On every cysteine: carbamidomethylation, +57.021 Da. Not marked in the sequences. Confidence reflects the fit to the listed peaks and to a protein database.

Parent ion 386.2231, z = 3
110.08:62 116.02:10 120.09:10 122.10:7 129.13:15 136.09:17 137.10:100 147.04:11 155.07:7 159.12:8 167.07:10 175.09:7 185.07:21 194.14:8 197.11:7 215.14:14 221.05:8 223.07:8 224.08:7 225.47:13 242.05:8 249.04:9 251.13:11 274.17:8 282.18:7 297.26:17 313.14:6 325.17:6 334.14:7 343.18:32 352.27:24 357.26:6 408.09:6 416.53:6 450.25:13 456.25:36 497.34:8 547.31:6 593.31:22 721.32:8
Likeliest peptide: GK[+8.0142]LEQHLTGR[+10.0083]
How sure: 0.99
Modifications: a heavy SILAC label on K2 and a heavy SILAC label on R10 | Molecular formula: C36[13C]12H83N11[15N]6O15 | Share of listed intensity explained: 43% | Cleavages seen: 7 of 9 | Source protein: Elongation factor-like GTPase 1 (EFL1, Q7Z2Z2) | Residues: 805-814 | Organism: Homo sapiens | Residues whose order the peaks leave open: G1-K2, L3-E4
Fragment matches:
| m/z | ion |
|---|---|
| 110.08 | Imm-H |
| 456.25 | y4+ |
| 343.18 | y3+ |
| 352.27 | y6-H2O++ |
| 593.31 | y5+ |
| 185.07 | y1+ |
| 297.26 | y5++ |
| 167.07 | y1-H2O+ |
| 721.32 | y6+ |
| 194.14 | b2+ |
| 242.05 | y2+ |
| 547.31 | b5-NH3+ |
| 325.17 | y3-H2O+ |

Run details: Source organism: Homo sapiens. The peptides were measured on Orbitrap Fusion. Fragment masses are of low resolution, good to about 0.5 m/z.